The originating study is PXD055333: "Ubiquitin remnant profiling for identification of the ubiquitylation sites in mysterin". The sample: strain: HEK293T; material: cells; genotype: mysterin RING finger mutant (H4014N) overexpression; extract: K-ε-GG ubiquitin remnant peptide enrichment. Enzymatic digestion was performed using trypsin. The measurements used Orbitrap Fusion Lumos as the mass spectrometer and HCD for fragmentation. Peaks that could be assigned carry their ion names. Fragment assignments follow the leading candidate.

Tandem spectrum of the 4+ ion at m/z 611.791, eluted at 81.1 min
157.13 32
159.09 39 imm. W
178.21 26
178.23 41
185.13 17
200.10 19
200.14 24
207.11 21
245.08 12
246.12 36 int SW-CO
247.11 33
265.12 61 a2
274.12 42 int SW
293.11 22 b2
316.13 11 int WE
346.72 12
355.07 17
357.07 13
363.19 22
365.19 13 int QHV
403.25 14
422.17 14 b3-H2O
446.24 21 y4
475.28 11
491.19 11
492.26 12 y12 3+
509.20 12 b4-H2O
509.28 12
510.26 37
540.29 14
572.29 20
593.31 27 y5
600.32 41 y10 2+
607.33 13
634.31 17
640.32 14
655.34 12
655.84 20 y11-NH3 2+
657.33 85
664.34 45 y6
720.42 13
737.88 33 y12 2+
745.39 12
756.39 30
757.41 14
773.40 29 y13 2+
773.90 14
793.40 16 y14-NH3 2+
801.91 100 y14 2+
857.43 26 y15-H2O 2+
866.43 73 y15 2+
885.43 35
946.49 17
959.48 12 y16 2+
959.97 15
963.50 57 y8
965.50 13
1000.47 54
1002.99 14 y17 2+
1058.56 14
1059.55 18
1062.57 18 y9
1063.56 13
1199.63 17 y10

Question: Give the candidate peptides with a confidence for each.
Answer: EYFSWEGAFQHVGK(+114.04)AFNQGK
Certainty: 0.98

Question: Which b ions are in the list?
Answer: b2.